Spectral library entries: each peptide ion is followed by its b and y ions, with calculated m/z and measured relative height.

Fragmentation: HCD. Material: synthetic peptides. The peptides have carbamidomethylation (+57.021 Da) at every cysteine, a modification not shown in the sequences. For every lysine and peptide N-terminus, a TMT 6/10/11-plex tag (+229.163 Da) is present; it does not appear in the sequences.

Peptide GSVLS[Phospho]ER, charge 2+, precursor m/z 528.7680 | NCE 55
175.119:979 <y(1)>
287.192:210 <b(1)>
304.162:90 <y(2)>
374.224:999 <b(2)>
473.292:410 <b(3)>
586.376:50 <b(4)>

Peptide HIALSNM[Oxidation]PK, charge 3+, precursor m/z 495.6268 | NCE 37
237.168:120 <y(2)²⁺>
240.660:80 <b(2)²⁺>
276.179:190 <b(3)²⁺>
310.686:20 <y(3)²⁺>
332.721:100 <b(4)²⁺>
367.229:470 <b(1)>
376.237:40 <b(5)²⁺>
376.276:210 <y(1)>
433.258:50 <b(6)²⁺>
473.328:999 <y(2)>
480.313:230 <b(2)>
506.776:10 <b(7)²⁺>
551.350:460 <b(3)>
620.364:30 <y(3)>
664.434:140 <b(4)>
751.466:60 <b(5)>
821.439:10 <y(5)>
865.509:90 <b(6)>

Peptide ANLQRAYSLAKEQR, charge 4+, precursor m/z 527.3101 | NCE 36
175.119:230 <y(1)>
301.207:40 <b(1)>
303.178:569 <y(2)>
406.751:130 <b(5)²⁺>
415.250:240 <b(2)>
430.761:70 <y(5)²⁺>
432.220:20 <y(3)>
442.269:20 <b(6)²⁺>
487.303:80 <y(6)²⁺>
523.801:110 <b(7)²⁺>
526.969:50 <y(11)³⁺>
530.819:210 <y(7)²⁺>
559.007:300 <b(11)³⁺>
564.663:20 <y(12)³⁺>
567.317:170 <b(8)²⁺>
602.021:999 <b(12)³⁺>
602.678:500 <y(13)³⁺>
612.351:270 <y(8)²⁺>
623.859:90 <b(9)²⁺>
644.707:300 <b(13)³⁺>
647.869:290 <y(9)²⁺>
656.393:60 <b(4)>
659.377:40 <b(10)²⁺>

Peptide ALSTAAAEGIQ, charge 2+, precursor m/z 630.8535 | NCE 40
147.076:999 <y(1)>
260.160:70 <y(2)>
301.207:180 <b(1)>
414.291:170 <b(2)>
501.323:160 <b(3)>
602.371:270 <b(4)>
673.408:609 <b(5)>
744.445:589 <b(6)>
815.482:230 <b(7)>
944.525:140 <b(8)>
1001.547:160 <b(9)>
1114.631:10 <b(10)>

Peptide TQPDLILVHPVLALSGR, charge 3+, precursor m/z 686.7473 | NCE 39
175.119:40 <y(1)>
232.140:10 <y(2)>
319.172:20 <y(3)>
331.218:40 <b(1)>
406.753:50 <y(8)²⁺>
432.257:30 <y(4)>
459.276:180 <b(2)>
475.283:60 <y(9)²⁺>
503.294:80 <y(5)>
581.359:10 <y(11)²⁺>
616.378:160 <y(6)>
623.871:20 <b(9)²⁺>
671.356:320 <b(4)>
715.446:90 <y(7)>
784.440:410 <b(5)>
800.483:20 <y(15)²⁺>
812.499:999 <y(8)>
813.993:10 <b(13)²⁺>
870.535:10 <b(14)²⁺>
897.524:380 <b(6)>
949.558:180 <y(9)>
1010.608:290 <b(7)>
1048.626:70 <y(10)>
1109.677:160 <b(8)>
1161.710:40 <y(11)>

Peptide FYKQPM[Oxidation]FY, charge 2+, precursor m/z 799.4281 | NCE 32
182.081:20 <y(1)>
329.150:90 <y(2)>
377.239:290 <b(1)>
476.185:30 <y(3)>
513.313:999 <b(4)²⁺>
540.302:160 <b(2)>
561.839:140 <b(5)²⁺>
573.238:170 <y(4)>
635.357:370 <b(6)²⁺>
708.891:180 <b(7)²⁺>
897.560:190 <b(3)>
1025.618:410 <b(4)>
1058.554:50 <y(6)>
1221.618:70 <y(7)>